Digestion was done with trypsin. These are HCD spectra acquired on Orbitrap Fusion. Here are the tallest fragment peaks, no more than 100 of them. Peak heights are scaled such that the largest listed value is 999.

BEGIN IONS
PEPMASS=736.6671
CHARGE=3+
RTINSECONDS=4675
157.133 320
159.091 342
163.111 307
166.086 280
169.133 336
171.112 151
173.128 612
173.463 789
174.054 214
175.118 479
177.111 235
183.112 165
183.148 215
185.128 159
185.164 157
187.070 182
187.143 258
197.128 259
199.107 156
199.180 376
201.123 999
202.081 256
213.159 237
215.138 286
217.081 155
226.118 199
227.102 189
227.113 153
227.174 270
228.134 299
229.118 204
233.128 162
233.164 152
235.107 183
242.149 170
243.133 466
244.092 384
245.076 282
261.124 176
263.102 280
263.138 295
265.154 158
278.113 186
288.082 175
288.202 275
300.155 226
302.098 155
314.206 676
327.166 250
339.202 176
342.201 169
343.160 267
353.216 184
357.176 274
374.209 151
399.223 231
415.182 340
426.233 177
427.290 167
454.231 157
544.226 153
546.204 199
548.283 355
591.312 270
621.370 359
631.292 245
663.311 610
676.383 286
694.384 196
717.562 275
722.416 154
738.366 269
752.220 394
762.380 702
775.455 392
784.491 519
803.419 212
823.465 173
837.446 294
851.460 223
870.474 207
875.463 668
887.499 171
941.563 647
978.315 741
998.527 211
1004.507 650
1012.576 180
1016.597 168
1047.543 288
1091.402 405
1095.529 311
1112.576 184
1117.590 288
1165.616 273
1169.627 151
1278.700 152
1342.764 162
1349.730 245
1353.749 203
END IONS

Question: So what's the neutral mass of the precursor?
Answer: Subtract 1.00728 from the m/z and multiply the result by 3: 2206.979 Da.

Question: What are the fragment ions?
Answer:
175.118  y1
288.202  y2
548.283  y4
663.311  y5
762.380  y6
875.463  y7
1004.507  y8
1117.590  y9
752.220  b6
978.315  b8
1091.402  b9

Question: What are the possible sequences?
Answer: C[Carbamidomethyl]DM[Oxidation]VDDPELLELVDMEIR 99%

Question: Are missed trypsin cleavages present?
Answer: It has none.

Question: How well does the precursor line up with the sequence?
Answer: The computed m/z is 736.6671; the error is therefore -0.1 ppm.